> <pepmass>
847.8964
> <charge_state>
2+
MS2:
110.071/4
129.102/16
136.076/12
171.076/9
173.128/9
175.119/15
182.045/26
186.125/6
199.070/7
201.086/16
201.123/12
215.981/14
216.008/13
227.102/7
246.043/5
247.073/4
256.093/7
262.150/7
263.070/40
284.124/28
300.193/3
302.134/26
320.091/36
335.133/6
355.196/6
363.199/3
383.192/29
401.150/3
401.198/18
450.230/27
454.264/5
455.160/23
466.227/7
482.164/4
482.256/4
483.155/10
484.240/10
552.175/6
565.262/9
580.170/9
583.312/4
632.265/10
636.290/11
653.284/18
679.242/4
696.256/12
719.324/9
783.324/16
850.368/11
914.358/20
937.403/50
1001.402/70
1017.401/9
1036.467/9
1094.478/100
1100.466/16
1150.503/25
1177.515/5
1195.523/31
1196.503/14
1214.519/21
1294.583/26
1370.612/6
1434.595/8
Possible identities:
1. AETVVTPTGADGEYER	fairly high, 90%
Monoisotopic mass: 1693.7795 Da
Intensity explained: 33%
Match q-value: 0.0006
Protein match: Abscisic stress ripening (LOC100844019, I1IN83)
Precursor neutral mass: 1693.778 Da
Cleavage: one end was not made by the enzyme
Labelled peaks: imm. Y 136.076, y1 175.119, b2 201.086, b3-H2O 284.124, int. TVV 300.193, b3 302.134, b4-H2O 383.192, b4 401.198, b5-H2O 482.256, b6-H2O 583.312, y5 653.284, y10 1094.478, y11-H2O 1177.515, y11 1195.523, y12 1294.583

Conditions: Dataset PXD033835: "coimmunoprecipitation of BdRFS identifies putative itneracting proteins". The sample material stems from Brachypodium distachyon. Recorded for this sample: material: leaf; health: healthy; extract: co-immunoprecipitation eluate, in-gel trypsin digest. Protease for the digest: trypsin. Note that the instrument was Q Exactive HF. These are deconvoluted peaks, so an ion of higher charge, the precursor included, can appear at its 1+ m/z.